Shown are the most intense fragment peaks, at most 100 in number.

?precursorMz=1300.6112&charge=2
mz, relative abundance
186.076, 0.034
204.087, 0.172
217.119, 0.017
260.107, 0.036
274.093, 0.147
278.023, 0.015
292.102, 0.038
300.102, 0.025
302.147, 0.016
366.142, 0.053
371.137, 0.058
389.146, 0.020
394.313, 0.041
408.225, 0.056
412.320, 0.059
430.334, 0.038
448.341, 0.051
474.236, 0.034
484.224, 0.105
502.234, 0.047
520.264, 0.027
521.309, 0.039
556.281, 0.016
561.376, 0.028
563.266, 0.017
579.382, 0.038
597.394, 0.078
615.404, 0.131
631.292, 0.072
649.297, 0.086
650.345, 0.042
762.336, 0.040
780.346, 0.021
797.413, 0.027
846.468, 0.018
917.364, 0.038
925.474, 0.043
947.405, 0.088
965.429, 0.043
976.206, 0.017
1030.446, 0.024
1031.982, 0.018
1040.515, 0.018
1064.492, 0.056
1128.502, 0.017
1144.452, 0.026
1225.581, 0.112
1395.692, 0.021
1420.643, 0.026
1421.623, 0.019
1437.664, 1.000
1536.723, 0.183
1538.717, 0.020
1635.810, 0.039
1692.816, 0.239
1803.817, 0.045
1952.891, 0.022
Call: EGMALFMQGVVPDNADQFEINFK
Confidence: 99%
Next best: none found
Mods: none; Calculated mass: 2599.2087 Da; Precursor mass error: -0.3 ppm; Bond coverage: 15 of 22; Source protein: Si:dkey-151j17.4 (lgals4, A0A0R4II06); Species: Danio rerio; Measured neutral mass: 2599.208 Da; Residues the ladder does not order: E1-A4, P12-D13, N14-A15, N21-K23
Assignments: 1437.664 y(12), 1692.816 y(15), 1536.723 y(13), 1225.581 y(10), 484.224 b(5)-H2O, 947.405 b(9)-H2O, 649.297 b(6), 631.292 b(6)-H2O, 371.137 b(4)-H2O, 408.225 y(3), 1064.492 b(10), 502.234 b(5), 1803.817 b(17), 925.474 y(7), 965.429 b(9), 650.345 y(5), 762.336 b(7)-H2O, 521.309 y(4), 1635.810 y(14), 260.107 internal MQ, 474.236 a(5), 797.413 y(6), 1420.643 y(12)-NH3, 300.102 b(3)-H2O, 780.346 b(7), 389.146 b(4), 1040.515 y(8)

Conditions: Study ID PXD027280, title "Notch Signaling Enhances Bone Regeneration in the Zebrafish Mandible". The origin of the sample is Danio rerio. Sample details: material: regenerating mandible tissue. Proteolytic enzyme: trypsin. Data were collected on Q Exactive HF. Where isotope peaks gave a fragment's charge, it was converted to its singly charged m/z.